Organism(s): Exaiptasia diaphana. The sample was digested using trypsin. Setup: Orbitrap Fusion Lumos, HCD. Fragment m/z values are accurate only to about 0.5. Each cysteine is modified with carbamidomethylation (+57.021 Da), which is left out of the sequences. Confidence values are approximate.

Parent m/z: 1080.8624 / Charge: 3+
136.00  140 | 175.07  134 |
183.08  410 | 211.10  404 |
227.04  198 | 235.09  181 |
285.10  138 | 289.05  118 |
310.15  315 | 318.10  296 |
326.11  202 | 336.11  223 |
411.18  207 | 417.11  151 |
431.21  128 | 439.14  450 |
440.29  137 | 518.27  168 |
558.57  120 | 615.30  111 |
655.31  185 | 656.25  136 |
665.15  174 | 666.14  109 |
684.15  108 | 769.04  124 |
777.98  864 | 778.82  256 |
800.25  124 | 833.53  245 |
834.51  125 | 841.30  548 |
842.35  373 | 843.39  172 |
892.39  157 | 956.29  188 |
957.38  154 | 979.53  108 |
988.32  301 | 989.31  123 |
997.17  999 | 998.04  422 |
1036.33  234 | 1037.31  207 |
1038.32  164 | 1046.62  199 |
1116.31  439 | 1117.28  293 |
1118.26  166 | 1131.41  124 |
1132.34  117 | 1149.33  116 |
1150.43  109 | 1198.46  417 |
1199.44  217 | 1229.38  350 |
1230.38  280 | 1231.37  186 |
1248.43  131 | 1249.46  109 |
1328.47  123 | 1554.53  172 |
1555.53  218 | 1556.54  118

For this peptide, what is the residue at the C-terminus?
Arginine (R)

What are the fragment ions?
175.07 is y1 +R, 417.11 is y3 +LE, 518.27 is y4 +T, 655.31 is y5 +H, 841.30 is y7 +GE, 956.29 is y8 +D, 1116.31 is y9 +C, 558.57 is y9 2+, 1229.38 is y10 +L, 615.30 is y10 2+, 1328.47 is y11 +V, 1554.53 is y13 +PE, 777.98 is y13 2+, 997.17 is y17 2+, 1046.62 is y18 2+ +V, 235.09 is b2 +YA, 336.11 is b3 +T, 1036.33 is b9, 1149.33 is b10 +L, 1248.43 is b11 +V, 318.10 is b3-H2O, 431.21 is b4-H2O, 665.15 is y17 3+ or y11 2+, 892.39 is b16 2+ or y15 2+, 1131.41 is b10-H2O or y20 2+, 136.00 is Imm-Y, 1117.28 is y9 M+1, 1230.38 is y10 M+1, 1249.46 is b11 M+1

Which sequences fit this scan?
  YATICQQNGLVPIVEPEVLCDGEHTLER (confident, 99%)